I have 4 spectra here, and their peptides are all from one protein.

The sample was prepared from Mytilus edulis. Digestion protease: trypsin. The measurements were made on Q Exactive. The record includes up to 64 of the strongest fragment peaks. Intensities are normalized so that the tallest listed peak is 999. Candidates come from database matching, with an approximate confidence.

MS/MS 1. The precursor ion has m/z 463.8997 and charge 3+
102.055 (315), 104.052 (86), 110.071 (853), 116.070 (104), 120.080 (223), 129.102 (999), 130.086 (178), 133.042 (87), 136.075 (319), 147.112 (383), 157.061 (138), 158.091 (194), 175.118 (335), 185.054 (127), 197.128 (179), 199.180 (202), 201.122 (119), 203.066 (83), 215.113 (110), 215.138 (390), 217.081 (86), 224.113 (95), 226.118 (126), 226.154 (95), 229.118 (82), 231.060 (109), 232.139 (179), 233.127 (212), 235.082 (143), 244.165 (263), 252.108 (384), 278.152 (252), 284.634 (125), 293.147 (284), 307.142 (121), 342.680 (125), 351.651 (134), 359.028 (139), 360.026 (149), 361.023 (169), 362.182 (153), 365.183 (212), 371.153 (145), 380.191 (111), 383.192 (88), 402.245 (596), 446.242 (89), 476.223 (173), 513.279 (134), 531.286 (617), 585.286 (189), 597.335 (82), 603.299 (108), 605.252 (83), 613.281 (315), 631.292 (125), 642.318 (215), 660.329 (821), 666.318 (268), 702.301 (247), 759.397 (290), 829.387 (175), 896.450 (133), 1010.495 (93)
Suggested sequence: ELHNHVEEGLGR
Assignment confidence: confident, 99%
Ions assigned:
102.055 315 a1
104.052 86 n/a
110.071 853 immonium H
116.070 104 n/a
120.080 223 n/a
129.102 999 n/a
130.086 178 n/a
133.042 87 n/a
136.075 319 n/a
147.112 383 n/a
157.061 138 n/a
158.091 194 y1-NH3
175.118 335 y1
185.054 127 n/a
197.128 179 n/a
199.180 202 n/a
201.122 119 internal VE-CO
203.066 83 n/a
215.113 110 y2-NH3
215.138 390 a2
217.081 86 n/a
224.113 95 internal HN-CO
226.118 126 n/a
226.154 95 n/a
229.118 82 internal VE
231.060 109 n/a
232.139 179 y2
233.127 212 n/a
235.082 143 n/a
244.165 263 n/a
252.108 384 internal HN
278.152 252 n/a
284.634 125 n/a
293.147 284 n/a
307.142 121 b5-H2O^2+
342.680 125 n/a
351.651 134 n/a
359.028 139 n/a
360.026 149 n/a
361.023 169 n/a
362.182 153 b3-H2O
365.183 212 n/a
371.153 145 n/a
380.191 111 b3
383.192 88 y10^3+
402.245 596 y4
446.242 89 n/a
476.223 173 b4-H2O
513.279 134 y5-H2O
531.286 617 y5
585.286 189 n/a
597.335 82 n/a
603.299 108 a5
605.252 83 n/a
613.281 315 b5-H2O
631.292 125 b5
642.318 215 y6-H2O
660.329 821 y6
666.318 268 n/a
702.301 247 n/a
759.397 290 y7
829.387 175 n/a
896.450 133 y8
1010.495 93 y9

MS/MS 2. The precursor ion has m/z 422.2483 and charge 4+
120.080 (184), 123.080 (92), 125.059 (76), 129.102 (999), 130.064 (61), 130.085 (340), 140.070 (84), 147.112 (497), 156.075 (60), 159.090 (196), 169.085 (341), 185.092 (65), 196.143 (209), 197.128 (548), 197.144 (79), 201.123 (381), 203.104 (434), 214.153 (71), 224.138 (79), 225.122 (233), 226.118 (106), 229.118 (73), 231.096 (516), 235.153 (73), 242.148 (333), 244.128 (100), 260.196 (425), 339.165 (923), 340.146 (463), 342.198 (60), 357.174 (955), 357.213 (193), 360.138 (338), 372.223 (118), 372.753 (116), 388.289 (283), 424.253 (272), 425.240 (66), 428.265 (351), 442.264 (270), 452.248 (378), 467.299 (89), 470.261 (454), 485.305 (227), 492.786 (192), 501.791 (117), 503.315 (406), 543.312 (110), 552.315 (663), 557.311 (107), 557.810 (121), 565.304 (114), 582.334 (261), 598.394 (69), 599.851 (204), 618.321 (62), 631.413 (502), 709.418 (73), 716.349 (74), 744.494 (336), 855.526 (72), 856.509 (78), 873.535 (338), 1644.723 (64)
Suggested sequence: QLDLLTEEIKDKIK
Assignment confidence: confident, 99%
Ions assigned:
120.080 184 n/a
123.080 92 n/a
125.059 76 n/a
129.102 999 y1-H2O
130.064 61 n/a
130.085 340 y1-NH3
140.070 84 n/a
147.112 497 y1
156.075 60 n/a
159.090 196 n/a
169.085 341 n/a
185.092 65 n/a
196.143 209 n/a
197.128 548 n/a
197.144 79 n/a
201.123 381 internal LD-CO
203.104 434 n/a
214.153 71 a2
224.138 79 b2-H2O
225.122 233 b2-NH3
226.118 106 n/a
229.118 73 internal LD
231.096 516 internal TE
235.153 73 n/a
242.148 333 b2
244.128 100 internal KD
260.196 425 y2
339.165 923 b3-H2O
340.146 463 b3-NH3
342.198 60 internal LDL
357.174 955 b3
357.213 193 internal IKD
360.138 338 internal TEE
372.223 118 internal KDK
372.753 116 y6^2+
388.289 283 y3
424.253 272 n/a
425.240 66 n/a
428.265 351 y7-H2O^2+
442.264 270 a4
452.248 378 b4-H2O
467.299 89 n/a
470.261 454 b4
485.305 227 y4-H2O
492.786 192 y8-H2O^2+
501.791 117 y8^2+
503.315 406 y4
543.312 110 y9-H2O^2+
552.315 663 y9^2+
557.311 107 n/a
557.810 121 n/a
565.304 114 n/a
582.334 261 n/a
598.394 69 n/a
599.851 204 y10-H2O^2+
618.321 62 n/a
631.413 502 y5
709.418 73 n/a
716.349 74 n/a
744.494 336 y6
855.526 72 y7-H2O
856.509 78 y7-NH3
873.535 338 y7
1644.723 64 n/a

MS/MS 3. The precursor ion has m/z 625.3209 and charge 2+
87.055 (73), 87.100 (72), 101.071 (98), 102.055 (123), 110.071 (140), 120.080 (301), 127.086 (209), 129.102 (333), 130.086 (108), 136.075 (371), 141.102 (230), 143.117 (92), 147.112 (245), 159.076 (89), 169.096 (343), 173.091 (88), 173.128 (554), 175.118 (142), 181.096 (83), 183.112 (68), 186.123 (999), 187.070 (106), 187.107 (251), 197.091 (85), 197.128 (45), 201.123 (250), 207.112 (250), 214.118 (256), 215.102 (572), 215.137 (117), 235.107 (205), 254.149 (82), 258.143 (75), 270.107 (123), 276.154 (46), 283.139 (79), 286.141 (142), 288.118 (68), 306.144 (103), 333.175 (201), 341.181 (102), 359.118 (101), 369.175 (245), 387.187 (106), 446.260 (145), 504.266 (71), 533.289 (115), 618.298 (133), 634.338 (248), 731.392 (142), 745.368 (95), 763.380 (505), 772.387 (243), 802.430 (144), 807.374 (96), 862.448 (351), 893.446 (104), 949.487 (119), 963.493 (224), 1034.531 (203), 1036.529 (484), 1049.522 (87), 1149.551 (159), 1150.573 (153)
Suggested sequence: NVSFALNDEIK
Assignment confidence: probable, 85%
Ions assigned:
87.055 73 a1
87.100 72 n/a
101.071 98 n/a
102.055 123 immonium E
110.071 140 n/a
120.080 301 immonium F
127.086 209 n/a
129.102 333 y1-H2O
130.086 108 y1-NH3
136.075 371 n/a
141.102 230 n/a
143.117 92 n/a
147.112 245 y1
159.076 89 n/a
169.096 343 n/a
173.091 88 n/a
173.128 554 n/a
175.118 142 n/a
181.096 83 n/a
183.112 68 n/a
186.123 999 a2
187.070 106 n/a
187.107 251 n/a
197.091 85 b2-NH3
197.128 45 n/a
201.123 250 n/a
207.112 250 n/a
214.118 256 b2
215.102 572 n/a
215.137 117 n/a
235.107 205 n/a
254.149 82 n/a
258.143 75 n/a
270.107 123 n/a
276.154 46 n/a
283.139 79 b3-H2O
286.141 142 n/a
288.118 68 n/a
306.144 103 internal SFA
333.175 201 n/a
341.181 102 n/a
359.118 101 internal NDE
369.175 245 n/a
387.187 106 n/a
446.260 145 n/a
504.266 71 y4
533.289 115 n/a
618.298 133 n/a
634.338 248 n/a
731.392 142 y6
745.368 95 n/a
763.380 505 n/a
772.387 243 n/a
802.430 144 y7
807.374 96 n/a
862.448 351 n/a
893.446 104 n/a
949.487 119 y8
963.493 224 n/a
1034.531 203 n/a
1036.529 484 y9
1049.522 87 n/a
1149.551 159 n/a
1150.573 153 n/a
Probable co-eluting peptide: VDATVETSLGEK, charge 2, m/z 624.82; its peaks: 215.102 b2, 276.154 y2, 286.141 b3, 333.175 y3, 387.187 b4, 446.260 y4, 533.289 y5, 634.338 y6, 763.380 y7, 862.448 y8, 963.493 y9, 1034.531 y10

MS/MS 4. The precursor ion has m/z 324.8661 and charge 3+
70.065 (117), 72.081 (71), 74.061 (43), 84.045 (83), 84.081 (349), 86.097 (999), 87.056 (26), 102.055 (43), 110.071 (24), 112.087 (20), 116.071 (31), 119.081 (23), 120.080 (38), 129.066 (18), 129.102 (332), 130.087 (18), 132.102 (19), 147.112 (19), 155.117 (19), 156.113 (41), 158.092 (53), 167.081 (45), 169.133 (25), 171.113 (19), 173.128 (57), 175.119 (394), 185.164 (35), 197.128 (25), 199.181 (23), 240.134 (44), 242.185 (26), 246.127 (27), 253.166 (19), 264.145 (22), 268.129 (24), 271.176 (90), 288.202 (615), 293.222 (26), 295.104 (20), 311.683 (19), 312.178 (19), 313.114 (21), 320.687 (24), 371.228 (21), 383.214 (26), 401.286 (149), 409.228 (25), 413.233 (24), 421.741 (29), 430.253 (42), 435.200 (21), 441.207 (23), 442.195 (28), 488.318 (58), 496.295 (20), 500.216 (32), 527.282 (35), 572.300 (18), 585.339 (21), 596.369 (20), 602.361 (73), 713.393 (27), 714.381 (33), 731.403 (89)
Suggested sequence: LKENSLIR
Assignment confidence: confident, 99%
Ions assigned:
70.065 117 n/a
72.081 71 n/a
74.061 43 n/a
84.045 83 immonium E-H2O
84.081 349 immonium K-NH3
86.097 999 immonium L/I
87.056 26 immonium N
102.055 43 immonium E
110.071 24 n/a
112.087 20 immonium R-NH3
116.071 31 n/a
119.081 23 n/a
120.080 38 n/a
129.066 18 n/a
129.102 332 n/a
130.087 18 n/a
132.102 19 n/a
147.112 19 n/a
155.117 19 n/a
156.113 41 n/a
158.092 53 y1-NH3
167.081 45 n/a
169.133 25 n/a
171.113 19 n/a
173.128 57 n/a
175.119 394 y1
185.164 35 n/a
197.128 25 n/a
199.181 23 n/a
240.134 44 n/a
242.185 26 b2
246.127 27 n/a
253.166 19 n/a
264.145 22 n/a
268.129 24 n/a
271.176 90 y2-NH3
288.202 615 y2
293.222 26 n/a
295.104 20 n/a
311.683 19 n/a
312.178 19 n/a
313.114 21 n/a
320.687 24 n/a
371.228 21 b3
383.214 26 n/a
401.286 149 y3
409.228 25 n/a
413.233 24 n/a
421.741 29 y7-NH3^2+
430.253 42 y7^2+
435.200 21 n/a
441.207 23 n/a
442.195 28 n/a
488.318 58 y4
496.295 20 n/a
500.216 32 n/a
527.282 35 n/a
572.300 18 b5
585.339 21 y5-NH3
596.369 20 n/a
602.361 73 y5
713.393 27 y6-H2O
714.381 33 y6-NH3
731.403 89 y6

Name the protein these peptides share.
MFN2 (MEDL_27245, A0A8S3RX23).

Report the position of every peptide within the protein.
LKENSLIR (188-195), QLDLLTEEIKDKIK (408-421), NVSFALNDEIK (430-440), ELHNHVEEGLGR (466-477).

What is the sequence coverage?
They account for 45 of the protein's 756 residues (6%).